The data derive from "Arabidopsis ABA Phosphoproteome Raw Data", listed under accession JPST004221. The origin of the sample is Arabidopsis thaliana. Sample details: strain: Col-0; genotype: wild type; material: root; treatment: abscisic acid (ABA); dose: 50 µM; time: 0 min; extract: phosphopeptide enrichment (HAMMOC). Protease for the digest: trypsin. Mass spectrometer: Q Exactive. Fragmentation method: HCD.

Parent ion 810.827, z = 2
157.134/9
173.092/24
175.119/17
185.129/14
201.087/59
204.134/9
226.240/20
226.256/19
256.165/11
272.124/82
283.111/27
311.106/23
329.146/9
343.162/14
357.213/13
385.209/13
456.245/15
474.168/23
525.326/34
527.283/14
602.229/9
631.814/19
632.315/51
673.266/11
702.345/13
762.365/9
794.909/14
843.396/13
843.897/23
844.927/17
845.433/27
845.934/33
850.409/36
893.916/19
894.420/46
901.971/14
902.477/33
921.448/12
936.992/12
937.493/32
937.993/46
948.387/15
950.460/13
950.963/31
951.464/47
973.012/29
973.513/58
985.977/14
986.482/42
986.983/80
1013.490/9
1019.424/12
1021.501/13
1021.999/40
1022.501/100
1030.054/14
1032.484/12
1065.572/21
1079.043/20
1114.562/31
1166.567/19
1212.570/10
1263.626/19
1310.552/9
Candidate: M(ox)YYQAPS(ph)EFGFGK [90%]
Molecular formula: C72H98N15O24PS; Calculated monoisotopic mass: 1619.6367 Da; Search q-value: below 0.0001; Precursor neutral mass: 1619.639 Da
Peak annotations:
204.134: y2
948.387: y8
1019.424: y9
1310.552: y11
311.106: b2
474.168: b3
602.229: b4
673.266: b5
850.409: y8-H3PO4
921.448: y9-H3PO4
1212.570: y11-H3PO4
283.111: a2